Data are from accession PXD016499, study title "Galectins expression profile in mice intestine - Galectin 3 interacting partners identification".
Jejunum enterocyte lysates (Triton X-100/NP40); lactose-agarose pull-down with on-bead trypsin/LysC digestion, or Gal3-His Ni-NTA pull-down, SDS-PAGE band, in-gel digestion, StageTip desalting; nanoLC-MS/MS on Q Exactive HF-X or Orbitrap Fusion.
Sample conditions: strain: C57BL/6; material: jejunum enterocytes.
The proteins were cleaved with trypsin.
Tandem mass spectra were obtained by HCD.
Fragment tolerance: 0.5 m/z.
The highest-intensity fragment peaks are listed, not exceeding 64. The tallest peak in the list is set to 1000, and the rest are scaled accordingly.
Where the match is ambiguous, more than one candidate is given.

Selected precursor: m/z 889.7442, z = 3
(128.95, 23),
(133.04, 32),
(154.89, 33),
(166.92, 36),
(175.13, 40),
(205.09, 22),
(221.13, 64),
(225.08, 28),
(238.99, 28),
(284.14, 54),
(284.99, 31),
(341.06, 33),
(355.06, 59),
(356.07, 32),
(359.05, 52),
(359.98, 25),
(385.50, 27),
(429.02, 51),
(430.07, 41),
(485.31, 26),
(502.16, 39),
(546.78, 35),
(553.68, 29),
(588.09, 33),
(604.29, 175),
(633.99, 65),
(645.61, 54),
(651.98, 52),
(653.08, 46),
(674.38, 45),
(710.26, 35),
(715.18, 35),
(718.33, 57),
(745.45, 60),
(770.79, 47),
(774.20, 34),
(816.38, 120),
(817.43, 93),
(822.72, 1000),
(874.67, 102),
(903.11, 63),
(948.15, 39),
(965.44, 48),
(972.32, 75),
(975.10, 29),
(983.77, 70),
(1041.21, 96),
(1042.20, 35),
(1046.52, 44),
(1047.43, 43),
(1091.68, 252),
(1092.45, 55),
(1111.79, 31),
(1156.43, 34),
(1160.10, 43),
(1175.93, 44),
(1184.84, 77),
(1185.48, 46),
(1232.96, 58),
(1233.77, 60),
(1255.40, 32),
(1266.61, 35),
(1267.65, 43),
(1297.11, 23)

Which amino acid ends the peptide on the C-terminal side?
It is lysine (K).

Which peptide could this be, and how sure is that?
DSPGETDAFGNSEGKEMVAAGDNKIK
Match probability: 99%
Runners-up: none

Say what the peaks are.
- 175.13: a2
- 485.31: y4-NH3
- 816.38: y8
- 822.72: y24+++
- 874.67: y17++
- 948.15: y18++
- 983.77: y19++
- 1041.21: y20++
- 1046.52: y10
- 1091.68: y21++
- 1184.84: y23++